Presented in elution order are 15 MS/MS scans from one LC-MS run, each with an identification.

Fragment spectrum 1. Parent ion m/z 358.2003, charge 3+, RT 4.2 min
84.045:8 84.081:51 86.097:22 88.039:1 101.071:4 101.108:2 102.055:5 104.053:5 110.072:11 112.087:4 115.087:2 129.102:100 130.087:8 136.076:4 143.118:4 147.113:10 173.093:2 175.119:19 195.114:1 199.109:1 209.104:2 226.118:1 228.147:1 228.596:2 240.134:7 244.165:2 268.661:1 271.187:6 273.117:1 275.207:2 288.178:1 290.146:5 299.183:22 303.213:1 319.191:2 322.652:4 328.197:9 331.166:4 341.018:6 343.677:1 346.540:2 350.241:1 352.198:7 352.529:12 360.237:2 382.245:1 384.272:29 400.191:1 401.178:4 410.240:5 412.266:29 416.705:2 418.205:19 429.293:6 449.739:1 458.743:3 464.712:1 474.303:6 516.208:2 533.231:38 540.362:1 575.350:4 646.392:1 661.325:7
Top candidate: RAALKDQDR - 99%
Observed mass: 1071.579 Da
Fragment assignments: 84.045: imm. Q-17, 84.081: imm. K-17, 86.097: imm. L/I, 88.039: imm. D, 101.071: imm. Q, 101.108: imm. K, 112.087: imm. R-17, 175.119: y(1), 228.147: b(2), 271.187: a(3), 273.117: y(2)-17, 290.146: y(2), 299.183: b(3), 319.191: b(6)-18^2+, 322.652: y(5)-17^2+, 328.197: b(6)^2+, 331.166: y(5)^2+, 352.198: precursor-18^3+, 384.272: a(4), 400.191: y(3)-18, 401.178: y(3)-17, 412.266: b(4), 418.205: y(3), 449.739: b(8)^2+, 458.743: y(8)^2+, 516.208: y(4)-17, 533.231: y(4), 540.362: b(5), 661.325: y(5)

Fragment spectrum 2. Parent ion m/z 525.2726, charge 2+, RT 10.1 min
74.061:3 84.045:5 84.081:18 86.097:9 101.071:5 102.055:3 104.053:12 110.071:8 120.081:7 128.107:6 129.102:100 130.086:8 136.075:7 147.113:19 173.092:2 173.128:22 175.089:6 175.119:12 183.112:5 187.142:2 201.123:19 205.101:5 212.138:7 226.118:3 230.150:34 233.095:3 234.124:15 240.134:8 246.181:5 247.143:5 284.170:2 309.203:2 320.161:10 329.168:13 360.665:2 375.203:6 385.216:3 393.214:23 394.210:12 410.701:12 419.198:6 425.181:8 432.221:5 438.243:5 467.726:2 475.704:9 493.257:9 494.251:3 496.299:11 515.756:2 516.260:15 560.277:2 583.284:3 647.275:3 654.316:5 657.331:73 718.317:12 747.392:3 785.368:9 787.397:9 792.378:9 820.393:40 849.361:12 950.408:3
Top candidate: TKYPQGAER - 99%
Observed mass: 1048.531 Da
Fragment assignments: 74.061: a(1), 84.045: imm. E-18, 84.081: imm. K-17, 101.071: imm. Q, 102.055: imm. E, 136.075: imm. Y, 175.119: y(1), 212.138: b(2)-18, 230.150: b(2), 320.161: y(6)-18^2+, 329.168: y(6)^2+, 375.203: y(3), 393.214: b(3), 410.701: y(7)^2+, 432.221: y(4), 560.277: y(5), 657.331: y(6), 820.393: y(7)

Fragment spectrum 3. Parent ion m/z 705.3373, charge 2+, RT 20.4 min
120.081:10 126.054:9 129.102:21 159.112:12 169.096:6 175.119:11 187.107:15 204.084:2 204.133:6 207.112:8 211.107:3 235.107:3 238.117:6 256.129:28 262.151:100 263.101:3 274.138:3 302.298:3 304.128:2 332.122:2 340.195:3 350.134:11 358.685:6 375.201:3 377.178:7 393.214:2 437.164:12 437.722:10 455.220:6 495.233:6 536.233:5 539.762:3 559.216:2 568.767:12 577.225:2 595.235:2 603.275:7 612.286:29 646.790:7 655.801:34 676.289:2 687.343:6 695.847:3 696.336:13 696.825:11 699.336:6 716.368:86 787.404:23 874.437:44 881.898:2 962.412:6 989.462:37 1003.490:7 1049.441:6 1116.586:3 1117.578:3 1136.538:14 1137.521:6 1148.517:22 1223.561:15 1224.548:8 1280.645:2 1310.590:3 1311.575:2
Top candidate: VSSFDSAPNKDSR - 99%
Observed mass: 1408.660 Da
Fragment assignments: 120.081: imm. F, 159.112: a(2), 169.096: b(2)-18, 175.119: y(1), 187.107: b(2), 207.112: internal SF-28, 235.107: internal SF, 256.129: b(3)-18, 262.151: y(2), 263.101: internal FD, 274.138: b(3), 332.122: internal SFD-18, 340.195: internal PNK, 350.134: internal SFD, 358.685: y(6)^2+, 377.178: y(3), 437.164: internal SSFD, 437.722: y(8)^2+, 495.233: y(9)^2+, 536.233: b(5), 568.767: y(10)^2+, 603.275: y(11)-18^2+, 612.286: y(11)^2+, 646.790: y(12)-18^2+, 655.801: y(12)^2+, 676.289: b(7)-18, 696.336: precursor-18^2+, 696.825: precursor-17^2+, 699.336: y(6)-17, 716.368: y(6), 787.404: y(7), 874.437: y(8), 989.462: y(9), 1136.538: y(10), 1148.517: b(11), 1223.561: y(11), 1310.590: y(12)

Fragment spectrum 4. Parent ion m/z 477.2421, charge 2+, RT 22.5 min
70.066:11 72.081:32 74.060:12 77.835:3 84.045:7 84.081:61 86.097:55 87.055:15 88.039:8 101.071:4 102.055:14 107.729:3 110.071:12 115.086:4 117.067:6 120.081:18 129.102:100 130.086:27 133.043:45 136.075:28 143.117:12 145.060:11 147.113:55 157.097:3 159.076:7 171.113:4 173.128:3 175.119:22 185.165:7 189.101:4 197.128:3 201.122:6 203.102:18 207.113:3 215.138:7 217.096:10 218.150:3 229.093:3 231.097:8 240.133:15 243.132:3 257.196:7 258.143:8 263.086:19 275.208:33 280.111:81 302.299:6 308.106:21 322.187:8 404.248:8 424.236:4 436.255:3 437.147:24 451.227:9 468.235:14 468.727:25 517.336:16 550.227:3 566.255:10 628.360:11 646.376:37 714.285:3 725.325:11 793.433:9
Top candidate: C(+57.02)FEIEKK - 99%
Observed mass: 952.470 Da
Fragment assignments: 84.045: imm. E-18, 84.081: imm. K-17, 86.097: imm. L/I, 102.055: imm. E, 120.081: imm. F, 129.102: y(1)-18, 130.086: y(1)-17, 133.043: a(1), 147.113: y(1), 215.138: internal EI-28, 240.133: internal EK-18, 243.132: internal EI, 257.196: y(2)-18, 258.143: internal EK, 275.208: y(2), 280.111: a(2), 308.106: b(2), 404.248: y(3), 437.147: b(3), 468.235: precursor-18^2+, 468.727: precursor-17^2+, 517.336: y(4), 550.227: b(4), 628.360: y(5)-18, 646.376: y(5)

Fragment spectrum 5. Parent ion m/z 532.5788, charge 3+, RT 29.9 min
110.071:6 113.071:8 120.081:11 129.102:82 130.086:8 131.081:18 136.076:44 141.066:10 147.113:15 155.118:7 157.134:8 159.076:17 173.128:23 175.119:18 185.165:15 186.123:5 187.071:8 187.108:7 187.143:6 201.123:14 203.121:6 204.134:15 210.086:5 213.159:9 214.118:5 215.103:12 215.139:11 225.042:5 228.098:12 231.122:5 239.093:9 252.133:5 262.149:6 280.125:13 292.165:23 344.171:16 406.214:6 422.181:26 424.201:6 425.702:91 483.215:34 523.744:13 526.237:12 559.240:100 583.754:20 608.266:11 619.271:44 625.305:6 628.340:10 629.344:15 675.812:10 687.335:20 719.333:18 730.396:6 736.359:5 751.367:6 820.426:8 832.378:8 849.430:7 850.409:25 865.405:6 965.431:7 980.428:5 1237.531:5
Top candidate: GTSLADADEKSDAMGK - 99%
Observed mass: 1594.715 Da
Fragment assignments: 129.102: y(1)-18, 130.086: y(1)-17, 131.081: a(2), 141.066: b(2)-18, 147.113: y(1), 159.076: b(2), 186.123: y(2)-18, 187.108: y(2)-17, 204.134: y(2), 228.098: b(3)-18, 406.214: y(4), 424.201: y(8)-18^2+, 526.237: y(10)^2+, 583.754: y(11)^2+, 608.266: y(6), 619.271: y(12)^2+, 675.812: y(13)^2+, 719.333: y(14)^2+, 736.359: y(7), 865.405: y(8), 980.428: y(9), 1237.531: y(12)

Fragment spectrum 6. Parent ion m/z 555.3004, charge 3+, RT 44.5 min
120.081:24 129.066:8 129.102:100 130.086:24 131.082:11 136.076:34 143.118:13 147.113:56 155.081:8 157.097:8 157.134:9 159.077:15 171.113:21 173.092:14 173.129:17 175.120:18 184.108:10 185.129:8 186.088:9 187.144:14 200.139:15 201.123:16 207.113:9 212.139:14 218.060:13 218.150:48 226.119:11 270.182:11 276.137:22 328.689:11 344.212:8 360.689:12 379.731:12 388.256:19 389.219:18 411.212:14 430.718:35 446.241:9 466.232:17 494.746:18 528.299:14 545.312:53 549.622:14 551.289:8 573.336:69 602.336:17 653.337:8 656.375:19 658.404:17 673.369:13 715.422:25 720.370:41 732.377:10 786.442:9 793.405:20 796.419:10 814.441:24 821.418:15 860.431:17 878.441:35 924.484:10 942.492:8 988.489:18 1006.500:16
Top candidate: M(+15.99)KVGIIGAGTM(+15.99)GQGIAK - 99%
Observed mass: 1662.879 Da
Fragment assignments: 129.066: internal GA, 129.102: y(1)-18, 130.086: y(1)-17, 131.082: internal GT-28, 143.118: internal GI-28, 147.113: y(1), 157.097: internal VG, 157.134: internal IA-28, 159.077: internal GT, 171.113: internal GI, 185.129: internal IA, 186.088: internal GQ, 200.139: y(2)-18, 201.123: y(2)-17, 212.139: b(2)-64, 218.150: y(2), 270.182: internal VGI, 276.137: b(2), 328.689: y(7)-64^2+, 360.689: y(7)^2+, 388.256: y(4), 411.212: y(8)^2+, 430.718: y(9)-18^2+, 494.746: y(11)-18^2+, 545.312: b(5), 549.622: precursor-17^3+, 551.289: y(12)-18^2+, 573.336: y(6), 656.375: y(7)-64, 715.422: b(7), 720.370: y(7), 814.441: y(9)-64, 821.418: y(8), 860.431: y(9)-18, 878.441: y(9), 988.489: y(11)-18, 1006.500: y(11)

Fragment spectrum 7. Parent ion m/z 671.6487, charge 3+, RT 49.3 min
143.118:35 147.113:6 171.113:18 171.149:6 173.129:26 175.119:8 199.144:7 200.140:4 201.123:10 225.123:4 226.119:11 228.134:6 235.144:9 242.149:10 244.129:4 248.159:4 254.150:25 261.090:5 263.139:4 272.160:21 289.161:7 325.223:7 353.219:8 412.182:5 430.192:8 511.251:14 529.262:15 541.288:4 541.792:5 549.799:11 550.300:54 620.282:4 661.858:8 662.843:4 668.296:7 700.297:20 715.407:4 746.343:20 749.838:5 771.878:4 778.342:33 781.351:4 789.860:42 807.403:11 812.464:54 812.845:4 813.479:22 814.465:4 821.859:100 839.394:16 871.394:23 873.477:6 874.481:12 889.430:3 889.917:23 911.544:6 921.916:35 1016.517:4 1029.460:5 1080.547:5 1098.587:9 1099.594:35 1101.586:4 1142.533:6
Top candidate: GITVSGVC(+57.02)C(+57.02)TSNEVAM(+15.99)RR - 90%
Observed mass: 2011.924 Da
Fragment assignments: 143.118: a(2), 171.113: b(2), 175.119: y(1), 226.119: internal VSG-18, 244.129: internal VSG, 254.150: b(3)-18, 272.160: b(3), 353.219: b(4)-18, 430.192: internal SNEV, 620.282: y(10)^2+, 668.296: y(11)-64^2+, 700.297: y(11)^2+, 746.343: y(13)-64^2+, 749.838: y(12)^2+, 778.342: y(13)^2+, 789.860: y(14)-64^2+, 812.845: y(14)-18^2+, 821.859: y(14)^2+, 839.394: y(15)-64^2+, 871.394: y(15)^2+, 889.917: y(16)-64^2+, 921.916: y(16)^2+

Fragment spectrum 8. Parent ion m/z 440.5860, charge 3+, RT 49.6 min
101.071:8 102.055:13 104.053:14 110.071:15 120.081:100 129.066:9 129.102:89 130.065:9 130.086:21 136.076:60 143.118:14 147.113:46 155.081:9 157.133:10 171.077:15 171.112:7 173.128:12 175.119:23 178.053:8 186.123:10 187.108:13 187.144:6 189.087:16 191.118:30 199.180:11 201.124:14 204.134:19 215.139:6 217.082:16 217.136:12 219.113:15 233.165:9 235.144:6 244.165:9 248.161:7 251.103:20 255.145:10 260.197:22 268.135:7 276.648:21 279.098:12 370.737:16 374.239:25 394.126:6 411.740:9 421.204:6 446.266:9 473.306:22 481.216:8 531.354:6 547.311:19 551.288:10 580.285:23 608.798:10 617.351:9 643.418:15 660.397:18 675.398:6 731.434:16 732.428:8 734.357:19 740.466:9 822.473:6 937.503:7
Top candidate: AGTHNVPGIVGLGK - 99%
Observed mass: 1318.736 Da
Fragment assignments: 101.071: a(2), 110.071: imm. H, 129.066: b(2), 129.102: y(1)-18, 130.086: y(1)-17, 147.113: y(1), 186.123: y(2)-18, 187.108: y(2)-17, 204.134: y(2), 370.737: y(8)^2+, 374.239: y(4), 473.306: y(5), 481.216: b(5), 580.285: b(6), 643.418: y(7), 734.357: b(8), 740.466: y(8)

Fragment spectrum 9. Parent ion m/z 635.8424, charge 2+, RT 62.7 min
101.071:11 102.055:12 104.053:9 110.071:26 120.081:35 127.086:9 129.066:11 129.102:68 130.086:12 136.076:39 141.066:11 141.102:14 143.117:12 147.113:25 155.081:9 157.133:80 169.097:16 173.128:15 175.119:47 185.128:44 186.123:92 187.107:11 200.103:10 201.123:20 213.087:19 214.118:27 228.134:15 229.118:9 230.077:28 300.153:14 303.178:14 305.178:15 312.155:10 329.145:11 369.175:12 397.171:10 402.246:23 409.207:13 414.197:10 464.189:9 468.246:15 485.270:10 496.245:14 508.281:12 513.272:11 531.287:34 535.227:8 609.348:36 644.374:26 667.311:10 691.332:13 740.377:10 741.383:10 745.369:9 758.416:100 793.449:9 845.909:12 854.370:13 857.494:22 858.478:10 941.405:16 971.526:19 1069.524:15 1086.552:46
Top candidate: ALDNVNLEVQR - 99%
Observed mass: 1269.670 Da
Fragment assignments: 101.071: imm. Q, 102.055: imm. E, 157.133: a(2), 175.119: y(1), 185.128: b(2), 300.153: b(3), 303.178: y(2), 329.145: internal DNV, 397.171: b(4)-17, 402.246: y(3), 414.197: b(4), 485.270: a(5), 496.245: b(5)-17, 513.272: b(5), 531.287: y(4), 644.374: y(5), 741.383: y(6)-17, 758.416: y(6), 857.494: y(7), 971.526: y(8), 1069.524: y(9)-17, 1086.552: y(9)

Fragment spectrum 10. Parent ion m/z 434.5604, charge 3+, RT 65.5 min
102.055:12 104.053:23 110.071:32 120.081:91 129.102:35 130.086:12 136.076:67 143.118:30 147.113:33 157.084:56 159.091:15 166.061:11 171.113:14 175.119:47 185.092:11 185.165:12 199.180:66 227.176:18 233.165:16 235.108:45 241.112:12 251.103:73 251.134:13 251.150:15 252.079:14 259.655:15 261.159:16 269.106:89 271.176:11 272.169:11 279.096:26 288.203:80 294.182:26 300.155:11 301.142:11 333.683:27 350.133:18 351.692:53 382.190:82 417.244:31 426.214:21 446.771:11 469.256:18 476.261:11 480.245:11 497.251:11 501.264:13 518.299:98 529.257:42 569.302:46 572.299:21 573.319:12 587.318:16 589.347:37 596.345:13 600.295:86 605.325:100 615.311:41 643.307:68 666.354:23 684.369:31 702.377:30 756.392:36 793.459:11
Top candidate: MHLFAPSTELR - 99%
Observed mass: 1300.659 Da
Fragment assignments: 102.055: imm. E, 104.053: imm. M, 110.071: imm. H, 120.081: imm. F, 175.119: y(1), 185.092: internal PS, 233.165: internal LF-28, 241.112: a(2), 251.134: y(4)-17^2+, 251.150: internal HL, 261.159: internal LF, 269.106: b(2), 271.176: y(2)-17, 288.203: y(2), 351.692: y(6)^2+, 382.190: b(3), 417.244: y(3), 469.256: internal HLFA, 501.264: y(4)-17, 529.257: b(4), 572.299: a(5), 587.318: y(5)-18, 600.295: b(5), 605.325: y(5), 684.369: y(6)-18, 702.377: y(6), 756.392: y(7)-17

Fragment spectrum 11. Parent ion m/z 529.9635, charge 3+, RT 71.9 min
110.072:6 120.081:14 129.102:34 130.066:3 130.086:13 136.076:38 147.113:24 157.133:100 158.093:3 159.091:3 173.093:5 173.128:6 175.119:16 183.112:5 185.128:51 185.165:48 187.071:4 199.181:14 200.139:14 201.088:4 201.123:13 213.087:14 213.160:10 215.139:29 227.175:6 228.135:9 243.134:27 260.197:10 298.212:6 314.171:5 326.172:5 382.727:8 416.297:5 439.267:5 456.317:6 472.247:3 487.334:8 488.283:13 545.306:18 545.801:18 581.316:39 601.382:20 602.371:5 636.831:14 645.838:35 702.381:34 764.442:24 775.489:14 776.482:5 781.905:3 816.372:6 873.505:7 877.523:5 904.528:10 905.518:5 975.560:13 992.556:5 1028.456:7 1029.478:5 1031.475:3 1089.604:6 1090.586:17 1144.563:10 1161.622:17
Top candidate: ALLEADAEYRPVLK - 99%
Observed mass: 1586.869 Da
Fragment assignments: 129.102: y(1)-18, 130.086: y(1)-17, 136.076: imm. Y, 147.113: y(1), 157.133: a(2), 173.093: internal EA-28, 185.128: b(2), 185.165: internal VL-28, 187.071: internal AD, 199.181: internal LL-28, 201.088: internal EA, 213.160: internal VL, 215.139: internal LE-28, 227.175: internal LL, 243.134: internal LE, 260.197: y(2), 298.212: b(3), 314.171: internal LEA, 456.317: y(4), 488.283: y(8)^2+, 545.801: y(9)^2+, 581.316: y(10)^2+, 636.831: y(11)-18^2+, 645.838: y(11)^2+, 702.381: y(12)^2+, 775.489: y(6), 904.528: y(7), 975.560: y(8), 1090.586: y(9), 1161.622: y(10)

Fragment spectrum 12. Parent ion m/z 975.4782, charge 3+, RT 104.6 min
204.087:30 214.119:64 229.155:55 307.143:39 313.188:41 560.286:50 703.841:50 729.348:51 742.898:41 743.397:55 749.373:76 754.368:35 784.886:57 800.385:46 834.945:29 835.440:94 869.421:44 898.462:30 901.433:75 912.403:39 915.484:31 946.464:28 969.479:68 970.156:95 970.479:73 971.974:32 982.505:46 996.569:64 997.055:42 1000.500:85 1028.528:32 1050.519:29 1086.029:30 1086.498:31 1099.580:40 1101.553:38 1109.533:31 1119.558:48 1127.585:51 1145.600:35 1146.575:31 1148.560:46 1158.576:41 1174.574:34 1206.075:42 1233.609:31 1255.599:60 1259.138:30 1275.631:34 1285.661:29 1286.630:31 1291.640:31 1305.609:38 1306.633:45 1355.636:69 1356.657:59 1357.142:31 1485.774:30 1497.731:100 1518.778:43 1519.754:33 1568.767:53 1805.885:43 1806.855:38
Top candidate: NVVFGIRPEDIYDSAEHLDKFATC(+57.02)K - 90%
Observed mass: 2923.413 Da
Fragment assignments: 214.119: b(2), 307.143: y(2), 313.188: b(3), 560.286: y(9)^2+, 703.841: y(12)^2+, 869.421: y(7), 969.479: precursor-18^3+, 971.974: b(17)^2+, 982.505: y(8), 1028.528: b(18)^2+, 1086.029: b(19)^2+, 1101.553: y(9)-18, 1119.558: y(9), 1127.585: b(10), 1259.138: b(22)^2+, 1306.633: y(22)^2+, 1518.778: b(13), 1805.885: b(16)

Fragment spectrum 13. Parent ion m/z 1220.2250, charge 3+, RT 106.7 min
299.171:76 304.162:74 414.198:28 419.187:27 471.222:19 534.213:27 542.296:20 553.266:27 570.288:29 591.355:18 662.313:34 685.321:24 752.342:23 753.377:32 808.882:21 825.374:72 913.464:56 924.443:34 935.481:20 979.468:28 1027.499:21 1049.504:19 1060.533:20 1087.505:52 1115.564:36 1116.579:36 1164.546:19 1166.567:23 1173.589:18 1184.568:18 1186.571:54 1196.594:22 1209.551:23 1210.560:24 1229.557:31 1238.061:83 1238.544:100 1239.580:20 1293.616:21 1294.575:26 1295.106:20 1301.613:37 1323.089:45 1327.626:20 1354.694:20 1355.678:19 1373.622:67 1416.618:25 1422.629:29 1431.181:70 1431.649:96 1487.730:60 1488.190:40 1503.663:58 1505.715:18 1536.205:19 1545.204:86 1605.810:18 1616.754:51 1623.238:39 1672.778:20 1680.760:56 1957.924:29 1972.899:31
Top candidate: NALDGVDIDTGIGTEDDAGNVLSDDVYVYKDDER - 99%
Observed mass: 3657.653 Da
Fragment assignments: 299.171: b(3), 304.162: y(2), 414.198: b(4), 419.187: y(3), 471.222: b(5), 534.213: y(4), 542.296: a(6), 553.266: b(6)-17, 570.288: b(6), 662.313: y(5), 685.321: b(7), 752.342: y(12)^2+, 808.882: y(13)^2+, 825.374: y(6), 924.443: y(7), 979.468: y(17)^2+, 1087.505: y(8), 1166.567: b(12)-18, 1184.568: b(12), 1186.571: y(9), 1209.551: y(21)^2+, 1238.061: y(22)^2+, 1294.575: y(23)^2+, 1301.613: y(10), 1323.089: y(24)^2+, 1373.622: y(25)^2+, 1416.618: y(11), 1422.629: y(26)-17^2+, 1503.663: y(12), 1536.205: y(28)-18^2+, 1545.204: y(28)^2+, 1616.754: y(13), 1623.238: y(30)^2+, 1680.760: y(31)^2+, 1957.924: y(17)

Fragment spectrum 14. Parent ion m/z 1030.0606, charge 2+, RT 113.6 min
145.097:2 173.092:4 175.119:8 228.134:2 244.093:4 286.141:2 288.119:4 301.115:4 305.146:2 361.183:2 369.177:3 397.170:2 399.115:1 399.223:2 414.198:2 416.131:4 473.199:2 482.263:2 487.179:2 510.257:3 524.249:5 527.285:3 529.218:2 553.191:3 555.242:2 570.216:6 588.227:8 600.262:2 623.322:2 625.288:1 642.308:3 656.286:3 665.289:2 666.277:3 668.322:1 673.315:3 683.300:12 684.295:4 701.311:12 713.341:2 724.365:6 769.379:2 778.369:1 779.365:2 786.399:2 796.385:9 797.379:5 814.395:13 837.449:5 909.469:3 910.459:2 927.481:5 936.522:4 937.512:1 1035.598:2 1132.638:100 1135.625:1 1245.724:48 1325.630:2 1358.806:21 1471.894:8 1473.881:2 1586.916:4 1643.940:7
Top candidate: TADQGDLIIPVVITVYADR - 99%
Observed mass: 2058.107 Da
Fragment assignments: 145.097: a(2), 173.092: b(2), 175.119: y(1), 244.093: internal DQ, 286.141: internal GDL, 288.119: b(3), 301.115: internal DQG, 361.183: y(3), 399.223: internal GDLI, 414.198: internal QGDL, 473.199: b(5), 524.249: y(4), 570.216: b(6)-18, 588.227: b(6), 623.322: y(5), 673.315: a(7), 683.300: b(7)-18, 701.311: b(7), 724.365: y(6), 786.399: a(8), 796.385: b(8)-18, 814.395: b(8), 837.449: y(7), 909.469: b(9)-18, 910.459: b(9)-17, 927.481: b(9), 936.522: y(8), 1132.638: y(10), 1245.724: y(11), 1358.806: y(12), 1471.894: y(13), 1586.916: y(14), 1643.940: y(15)

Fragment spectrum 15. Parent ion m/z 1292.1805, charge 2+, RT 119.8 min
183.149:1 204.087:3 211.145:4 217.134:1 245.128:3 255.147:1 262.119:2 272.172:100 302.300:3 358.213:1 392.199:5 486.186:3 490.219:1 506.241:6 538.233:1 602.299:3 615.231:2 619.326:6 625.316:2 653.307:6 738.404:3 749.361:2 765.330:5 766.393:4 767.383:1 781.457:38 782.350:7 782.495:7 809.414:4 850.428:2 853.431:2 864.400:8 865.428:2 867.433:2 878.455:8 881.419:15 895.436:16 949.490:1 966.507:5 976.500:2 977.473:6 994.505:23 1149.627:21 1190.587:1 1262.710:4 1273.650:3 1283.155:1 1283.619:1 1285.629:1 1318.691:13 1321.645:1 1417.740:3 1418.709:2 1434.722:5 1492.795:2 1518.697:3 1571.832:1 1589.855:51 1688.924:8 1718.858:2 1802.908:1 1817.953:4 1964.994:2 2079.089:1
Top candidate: IPFFNFEVPTELPGVDPAILDPR - 99%
Observed mass: 2582.346 Da
Fragment assignments: 183.149: a(2), 211.145: b(2), 217.134: internal PF-28, 245.128: internal PF, 255.147: y(2)-17, 262.119: internal FN, 272.172: y(2), 358.213: b(3), 392.199: internal PFF, 506.241: internal PFFN, 538.233: internal FNFE, 602.299: b(5)-17, 619.326: b(5), 653.307: internal PFFNF, 749.361: b(6)-17, 766.393: b(6), 781.457: y(7), 782.350: internal PFFNFE, 895.436: b(7), 966.507: a(8), 976.500: b(8)-18, 977.473: b(8)-17, 994.505: b(8), 1149.627: y(11), 1262.710: y(12), 1321.645: b(11), 1434.722: b(12), 1492.795: y(14), 1571.832: y(15)-18, 1589.855: y(15), 1688.924: y(16), 1802.908: b(16), 1817.953: y(17), 2079.089: y(19)

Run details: Proteins were proteolysed with trypsin.